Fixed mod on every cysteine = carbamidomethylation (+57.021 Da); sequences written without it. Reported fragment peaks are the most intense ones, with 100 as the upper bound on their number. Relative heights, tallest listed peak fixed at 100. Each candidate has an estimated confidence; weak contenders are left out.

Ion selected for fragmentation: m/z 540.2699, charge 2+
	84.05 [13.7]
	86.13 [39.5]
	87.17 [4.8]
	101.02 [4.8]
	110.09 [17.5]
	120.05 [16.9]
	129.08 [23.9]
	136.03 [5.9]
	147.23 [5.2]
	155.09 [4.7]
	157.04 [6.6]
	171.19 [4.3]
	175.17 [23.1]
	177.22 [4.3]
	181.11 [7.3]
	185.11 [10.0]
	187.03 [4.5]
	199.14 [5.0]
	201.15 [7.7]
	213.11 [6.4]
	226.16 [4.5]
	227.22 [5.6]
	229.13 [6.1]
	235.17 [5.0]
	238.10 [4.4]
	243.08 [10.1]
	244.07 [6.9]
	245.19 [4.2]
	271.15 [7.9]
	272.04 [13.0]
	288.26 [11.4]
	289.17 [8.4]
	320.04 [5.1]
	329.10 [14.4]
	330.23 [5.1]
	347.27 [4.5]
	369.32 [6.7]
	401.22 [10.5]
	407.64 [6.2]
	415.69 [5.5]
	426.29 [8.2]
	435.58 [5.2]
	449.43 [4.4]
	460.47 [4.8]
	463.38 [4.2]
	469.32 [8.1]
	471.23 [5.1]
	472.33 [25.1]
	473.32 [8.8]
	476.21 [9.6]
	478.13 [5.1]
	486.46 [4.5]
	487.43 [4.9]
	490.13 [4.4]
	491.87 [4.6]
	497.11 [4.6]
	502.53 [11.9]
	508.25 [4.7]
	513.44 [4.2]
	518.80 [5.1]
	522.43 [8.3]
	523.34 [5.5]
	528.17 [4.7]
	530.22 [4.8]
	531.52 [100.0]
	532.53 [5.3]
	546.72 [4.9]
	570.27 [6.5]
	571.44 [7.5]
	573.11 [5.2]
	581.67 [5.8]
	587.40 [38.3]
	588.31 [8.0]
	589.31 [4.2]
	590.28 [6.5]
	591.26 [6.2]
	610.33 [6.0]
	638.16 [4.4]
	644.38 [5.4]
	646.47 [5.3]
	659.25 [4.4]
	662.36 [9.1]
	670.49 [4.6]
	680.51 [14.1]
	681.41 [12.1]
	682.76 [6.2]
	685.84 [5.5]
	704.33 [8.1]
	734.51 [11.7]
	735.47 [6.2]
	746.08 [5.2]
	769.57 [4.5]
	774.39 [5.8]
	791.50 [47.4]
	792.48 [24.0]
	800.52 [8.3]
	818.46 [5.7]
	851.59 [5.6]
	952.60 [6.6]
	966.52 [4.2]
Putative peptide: QCGFDAILR [99%]
Mods: only the fixed ones
Intensity explained: 43%
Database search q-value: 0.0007
Protein: Transmembrane protein (TGME49_233220, S8F2E2)
Location: 558-566
Precursor neutral mass: 1078.525 Da
Explained peaks: 175.17 y1+, 288.26 y2+, 401.22 y3+, 472.33 y4+, 587.40 y5+, 734.51 y6+, 791.50 y7+, 289.17 b2+, 272.04 b2-NH3+, 329.10 b3-NH3+, 590.28 b5-H2O+, 662.36 b6-NH3+, 476.21 b4-NH3+ or y8++, 531.52 precursor-H2O++, 86.13 immonium L/I, 120.05 immonium F, 473.32 y4+ 13C, 588.31 y5+ 13C, 735.47 y6+ 13C

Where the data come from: Organism of origin: Toxoplasma gondii. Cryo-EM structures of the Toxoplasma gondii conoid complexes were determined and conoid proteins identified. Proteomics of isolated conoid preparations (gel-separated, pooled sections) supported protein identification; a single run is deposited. Cleavage enzyme: trypsin. Recorded on Orbitrap Eclipse. Low-resolution MS/MS; allow 0.5 m/z on fragment masses.